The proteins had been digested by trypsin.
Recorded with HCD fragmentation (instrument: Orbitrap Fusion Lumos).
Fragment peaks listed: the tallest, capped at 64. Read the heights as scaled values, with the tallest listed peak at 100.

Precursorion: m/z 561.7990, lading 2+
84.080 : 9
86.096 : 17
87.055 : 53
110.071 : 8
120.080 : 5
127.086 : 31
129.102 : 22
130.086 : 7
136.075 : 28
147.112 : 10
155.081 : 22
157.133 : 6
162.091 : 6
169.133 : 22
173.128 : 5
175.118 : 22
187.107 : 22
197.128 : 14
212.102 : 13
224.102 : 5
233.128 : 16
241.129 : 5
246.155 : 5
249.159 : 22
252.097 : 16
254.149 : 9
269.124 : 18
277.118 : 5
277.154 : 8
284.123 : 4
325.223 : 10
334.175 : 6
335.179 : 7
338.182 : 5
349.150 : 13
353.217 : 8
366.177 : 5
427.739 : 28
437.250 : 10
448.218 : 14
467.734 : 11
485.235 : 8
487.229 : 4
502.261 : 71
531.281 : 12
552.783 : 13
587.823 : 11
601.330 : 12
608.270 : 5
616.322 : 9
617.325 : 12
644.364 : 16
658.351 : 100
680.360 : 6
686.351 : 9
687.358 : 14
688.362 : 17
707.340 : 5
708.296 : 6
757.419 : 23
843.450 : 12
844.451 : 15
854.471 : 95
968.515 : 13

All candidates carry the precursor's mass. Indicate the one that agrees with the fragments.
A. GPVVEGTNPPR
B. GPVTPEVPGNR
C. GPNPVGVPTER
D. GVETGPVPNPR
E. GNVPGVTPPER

The answer is C.

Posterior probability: 99%
Assignments: immonium N at 87.055 | a2 at 127.086 | b2 at 155.081 | int PV-CO at 169.133 | y1 at 175.118 | int PV at 197.128 | int PN at 212.102 | a3 at 241.129 | b3-NH3 at 252.097 | int PVG at 254.149 | b3 at 269.124 | a4 at 338.182 | b4-NH3 at 349.150 | int PVGV at 353.217 | b4 at 366.177 | y8^2 at 427.739 | b5-NH3 at 448.218 | y4-NH3 at 485.235 | y4 at 502.261 | y5 at 601.330 | y6 at 658.351 | y7 at 757.419 | y8 at 854.471 | y9 at 968.515